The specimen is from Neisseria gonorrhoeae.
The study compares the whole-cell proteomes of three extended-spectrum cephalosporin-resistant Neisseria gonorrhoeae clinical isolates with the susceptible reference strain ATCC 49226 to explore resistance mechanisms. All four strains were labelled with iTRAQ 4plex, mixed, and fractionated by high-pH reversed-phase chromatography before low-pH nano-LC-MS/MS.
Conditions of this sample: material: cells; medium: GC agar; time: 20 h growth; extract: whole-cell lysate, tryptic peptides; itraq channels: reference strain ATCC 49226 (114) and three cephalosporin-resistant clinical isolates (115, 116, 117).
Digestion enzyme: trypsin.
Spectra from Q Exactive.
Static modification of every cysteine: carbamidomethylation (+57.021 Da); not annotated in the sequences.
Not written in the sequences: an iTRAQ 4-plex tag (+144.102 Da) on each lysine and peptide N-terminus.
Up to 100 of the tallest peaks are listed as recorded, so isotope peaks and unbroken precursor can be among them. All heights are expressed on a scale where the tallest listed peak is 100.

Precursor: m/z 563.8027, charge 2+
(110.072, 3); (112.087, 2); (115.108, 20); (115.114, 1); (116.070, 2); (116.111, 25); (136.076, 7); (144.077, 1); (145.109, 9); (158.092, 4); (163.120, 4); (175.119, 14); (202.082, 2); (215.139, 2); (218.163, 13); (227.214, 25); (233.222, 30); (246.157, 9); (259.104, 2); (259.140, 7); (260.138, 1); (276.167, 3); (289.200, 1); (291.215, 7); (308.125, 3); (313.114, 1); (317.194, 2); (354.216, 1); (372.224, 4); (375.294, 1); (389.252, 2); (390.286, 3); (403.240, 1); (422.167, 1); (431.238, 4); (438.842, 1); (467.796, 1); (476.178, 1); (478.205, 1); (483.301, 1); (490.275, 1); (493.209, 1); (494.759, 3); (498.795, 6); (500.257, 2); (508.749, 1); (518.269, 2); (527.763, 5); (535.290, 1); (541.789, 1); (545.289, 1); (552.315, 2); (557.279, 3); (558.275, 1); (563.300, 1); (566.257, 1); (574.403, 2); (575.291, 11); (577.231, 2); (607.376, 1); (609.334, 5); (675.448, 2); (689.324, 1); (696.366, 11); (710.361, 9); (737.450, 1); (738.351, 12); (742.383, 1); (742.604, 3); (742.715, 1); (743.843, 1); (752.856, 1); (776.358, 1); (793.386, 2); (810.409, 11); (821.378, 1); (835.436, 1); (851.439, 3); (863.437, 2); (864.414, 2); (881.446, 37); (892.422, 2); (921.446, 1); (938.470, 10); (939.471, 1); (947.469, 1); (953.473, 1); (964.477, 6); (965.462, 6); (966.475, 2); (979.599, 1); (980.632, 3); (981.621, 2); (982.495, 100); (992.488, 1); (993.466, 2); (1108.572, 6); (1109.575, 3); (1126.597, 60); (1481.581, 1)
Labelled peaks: 112.087 imm. R-NH3; 115.108 reporter ion; 115.114 reporter ion; 116.111 reporter ion; 136.076 imm. Y; 145.109 tag ion; 158.092 y1-NH3; 175.119 y1; 218.163 a1; 246.157 b1; 259.104 int NSG; 259.140 y2-NH3; 276.167 y2; 289.200 a2; 308.125 int SGY; 317.194 b2; 372.224 y3-NH3; 389.252 y3; 403.240 a3; 422.167 int NSGY; 431.238 b3; 490.275 a4; 500.257 b4-H2O; 518.269 b4; 535.290 y4-NH3; 552.315 y4; 557.279 b5-H2O; 575.291 b5; 609.334 y5; 696.366 y6; 710.361 a6; 738.351 b6; 793.386 y7-NH3; 810.409 y7; 851.439 b7; 863.437 y8-H2O; 864.414 y8-NH3; 881.446 y8; 1126.597 parent
Proposed sequence: TANSGYLTR (prob. 99%)
Theoretical neutral mass: 1125.5900 Da
Error: +0.7 ppm
Matched intensity: 53%
Backbone bonds with an ion: 8 of 8
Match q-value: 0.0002
Observed mass: 1125.591 Da